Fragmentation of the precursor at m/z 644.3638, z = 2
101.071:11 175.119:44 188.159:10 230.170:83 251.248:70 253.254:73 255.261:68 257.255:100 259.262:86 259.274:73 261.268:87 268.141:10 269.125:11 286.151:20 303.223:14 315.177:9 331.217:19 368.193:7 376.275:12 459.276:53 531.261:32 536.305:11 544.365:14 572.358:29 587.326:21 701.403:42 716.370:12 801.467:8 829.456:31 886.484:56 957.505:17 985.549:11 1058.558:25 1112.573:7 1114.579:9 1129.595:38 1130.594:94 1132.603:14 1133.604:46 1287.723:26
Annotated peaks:
ion	m/z
y1	175.119
y5	587.326
y6	716.370
y8	957.505
b1	331.217
b2	459.276
b3	572.358
b4	701.403
b5	829.456
b6	886.484
b7	985.549
y2-17	286.151
a1	303.223
a3	544.365
a5	801.467
p	1287.723
imm. Q	101.071
tag ion	230.170
Ranked matches: {"(+229.16)-TQIEQGVQR": "almost certain, 99%"}
Chemical formula: C51[13C]4H95N16[15N]O18
Calculated mass: 1286.7146 Da
Error: -1.2 ppm
Explained intensity: 37%
Species: Mytilus galloprovincialis

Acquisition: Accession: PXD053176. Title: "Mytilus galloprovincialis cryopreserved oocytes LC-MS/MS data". Source species: Mytilus galloprovincialis. Recorded for this sample: material: oocytes; multiplexed conditions: seawater control, DMSO 1.5 M, ethylene glycol 1.5 M, each cryoprotectant with flash freezing or monitored slow freezing; fraction: 3. The proteins had been digested by trypsin. The instrument in this experiment was LTQ Orbitrap Elite.